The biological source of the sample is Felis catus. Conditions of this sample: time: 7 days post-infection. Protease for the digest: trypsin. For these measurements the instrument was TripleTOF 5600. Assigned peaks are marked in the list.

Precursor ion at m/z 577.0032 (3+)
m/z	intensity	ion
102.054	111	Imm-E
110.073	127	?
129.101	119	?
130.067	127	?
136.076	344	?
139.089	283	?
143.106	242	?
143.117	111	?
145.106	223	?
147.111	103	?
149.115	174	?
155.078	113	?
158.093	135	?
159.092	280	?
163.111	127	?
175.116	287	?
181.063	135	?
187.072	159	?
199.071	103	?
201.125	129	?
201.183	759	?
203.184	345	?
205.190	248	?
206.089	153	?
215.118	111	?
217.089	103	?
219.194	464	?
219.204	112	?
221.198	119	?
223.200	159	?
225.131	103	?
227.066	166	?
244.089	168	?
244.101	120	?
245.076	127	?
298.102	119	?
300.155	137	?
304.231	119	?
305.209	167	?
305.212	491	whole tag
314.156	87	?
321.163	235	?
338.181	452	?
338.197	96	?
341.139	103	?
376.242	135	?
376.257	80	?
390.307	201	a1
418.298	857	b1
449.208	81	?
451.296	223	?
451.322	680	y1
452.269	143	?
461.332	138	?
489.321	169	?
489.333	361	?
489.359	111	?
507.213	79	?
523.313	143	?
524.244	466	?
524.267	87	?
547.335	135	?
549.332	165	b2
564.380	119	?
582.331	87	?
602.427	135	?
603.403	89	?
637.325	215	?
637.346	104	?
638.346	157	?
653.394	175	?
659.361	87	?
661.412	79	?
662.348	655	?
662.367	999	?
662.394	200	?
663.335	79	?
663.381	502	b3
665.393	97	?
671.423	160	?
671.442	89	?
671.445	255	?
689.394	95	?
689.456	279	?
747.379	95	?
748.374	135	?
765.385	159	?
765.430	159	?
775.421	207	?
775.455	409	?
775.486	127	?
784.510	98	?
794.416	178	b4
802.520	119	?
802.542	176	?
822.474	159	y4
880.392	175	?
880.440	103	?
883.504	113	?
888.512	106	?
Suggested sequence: (+304.21)-IMNMIEEIK(+304.21) 90%
Formula: C62[13C]14H133N17[15N]2O21S2 | Calculated mass: 1727.9775 Da | Bonds covered: 6 of 8 | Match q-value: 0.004 | Taxon: Felis catus | Measured neutral mass: 1727.988 Da | Residues the ladder does not order: E6-I8